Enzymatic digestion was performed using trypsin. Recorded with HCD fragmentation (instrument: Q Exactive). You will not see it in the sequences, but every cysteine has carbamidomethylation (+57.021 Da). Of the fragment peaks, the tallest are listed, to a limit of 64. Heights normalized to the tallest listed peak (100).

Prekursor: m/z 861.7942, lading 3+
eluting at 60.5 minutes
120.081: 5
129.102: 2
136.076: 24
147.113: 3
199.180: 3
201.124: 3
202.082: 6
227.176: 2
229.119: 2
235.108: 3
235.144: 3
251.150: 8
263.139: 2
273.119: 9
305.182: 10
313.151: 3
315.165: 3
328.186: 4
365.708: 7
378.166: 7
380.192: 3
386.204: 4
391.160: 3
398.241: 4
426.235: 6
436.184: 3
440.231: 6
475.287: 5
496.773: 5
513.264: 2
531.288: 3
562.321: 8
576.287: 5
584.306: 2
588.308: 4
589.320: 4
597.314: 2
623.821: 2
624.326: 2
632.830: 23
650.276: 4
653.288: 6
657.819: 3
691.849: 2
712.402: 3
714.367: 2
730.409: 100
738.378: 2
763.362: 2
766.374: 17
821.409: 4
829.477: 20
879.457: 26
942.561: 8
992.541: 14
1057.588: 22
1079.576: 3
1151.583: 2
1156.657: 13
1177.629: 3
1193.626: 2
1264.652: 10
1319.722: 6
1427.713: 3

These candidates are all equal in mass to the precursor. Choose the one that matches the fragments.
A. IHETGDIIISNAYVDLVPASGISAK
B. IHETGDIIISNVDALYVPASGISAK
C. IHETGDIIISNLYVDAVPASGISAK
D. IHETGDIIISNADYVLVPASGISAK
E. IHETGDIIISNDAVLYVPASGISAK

Result: A, IHETGDIIISNAYVDLVPASGISAK.

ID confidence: high
What each peak is:
129.102  y1-H2O
136.076  immonium Y
147.113  y1
199.180  internal II-CO
201.124  y2-NH3
202.082  internal SN
227.176  internal II
229.119  internal DI
235.108  internal AY
235.144  internal YV-CO
251.150  b2
263.139  internal YV
273.119  internal SNA
305.182  y3
313.151  internal PASG
315.165  internal ISN
328.186  internal VDL
365.708  y8^2
378.166  internal YVD
380.192  b3
386.204  internal ISNA
426.235  internal PASGI
436.184  internal SNAY
440.231  b8^2
475.287  y5
496.773  b9^2
513.264  internal PASGIS
531.288  b10-H2O^2
562.321  y6
588.308  b11-H2O^2
597.314  b11^2
623.821  b12-H2O^2
624.326  b12-H2O^2+i
632.830  b12^2
653.288  b6
712.402  y8-H2O
714.367  b13^2
730.409  y8
738.378  a7
766.374  b7
821.409  b15^2
829.477  y9
879.457  b8
942.561  y10
992.541  b9
1057.588  y11
1079.576  b10
1156.657  y12
1193.626  b11
1264.652  b12
1319.722  y13
1427.713  b13